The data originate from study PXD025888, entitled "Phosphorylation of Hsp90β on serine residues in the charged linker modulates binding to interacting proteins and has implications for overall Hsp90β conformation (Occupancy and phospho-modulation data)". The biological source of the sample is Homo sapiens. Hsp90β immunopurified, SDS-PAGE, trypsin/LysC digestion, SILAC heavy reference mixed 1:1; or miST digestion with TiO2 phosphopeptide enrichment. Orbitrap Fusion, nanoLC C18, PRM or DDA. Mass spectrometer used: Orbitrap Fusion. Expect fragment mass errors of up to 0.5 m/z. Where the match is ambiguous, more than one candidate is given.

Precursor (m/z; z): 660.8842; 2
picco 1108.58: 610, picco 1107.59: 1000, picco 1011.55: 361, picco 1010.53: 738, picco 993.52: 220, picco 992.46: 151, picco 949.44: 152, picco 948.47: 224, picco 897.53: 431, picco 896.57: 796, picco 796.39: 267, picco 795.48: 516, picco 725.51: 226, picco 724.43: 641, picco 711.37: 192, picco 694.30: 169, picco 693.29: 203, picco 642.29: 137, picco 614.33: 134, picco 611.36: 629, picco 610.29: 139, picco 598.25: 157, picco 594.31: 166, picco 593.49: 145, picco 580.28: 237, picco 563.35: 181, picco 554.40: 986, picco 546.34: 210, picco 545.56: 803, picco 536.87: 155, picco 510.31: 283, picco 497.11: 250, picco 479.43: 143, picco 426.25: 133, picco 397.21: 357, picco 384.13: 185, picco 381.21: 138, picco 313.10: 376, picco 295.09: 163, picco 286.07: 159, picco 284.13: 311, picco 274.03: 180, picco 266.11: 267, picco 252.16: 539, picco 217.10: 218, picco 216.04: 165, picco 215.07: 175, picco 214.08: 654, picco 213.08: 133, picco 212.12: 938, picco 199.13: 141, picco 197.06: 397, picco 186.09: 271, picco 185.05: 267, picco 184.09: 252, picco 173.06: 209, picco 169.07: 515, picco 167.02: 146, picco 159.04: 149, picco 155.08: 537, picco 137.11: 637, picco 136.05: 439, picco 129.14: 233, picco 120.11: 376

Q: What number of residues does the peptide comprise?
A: Residue count: 12.

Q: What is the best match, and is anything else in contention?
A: VNPNTALTLLEK[+8.0142]
Conf.: very strong, 99%

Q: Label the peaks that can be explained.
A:
137.11,y1-H2O
155.08,y1
186.09,a2
197.06,b2-NH3
214.08,b2
266.11,y2-H2O
284.13,y2
397.21,y3
510.31,y4
554.40,y10++
580.28,b6-NH3
594.31,y5-NH3
611.36,y5
693.29,b7-NH3
724.43,y6
725.51,y6 isotope
795.48,y7
796.39,y7 isotope
896.57,y8
897.53,y8 isotope
993.52,y9-NH3
1010.53,y9
1011.55,y9 isotope
1107.59,y10
1108.58,y10 isotope

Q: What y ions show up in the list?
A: y1, y2, y3, y4, y5, y6, y7, y8, y9 and y10.

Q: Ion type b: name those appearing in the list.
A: b2.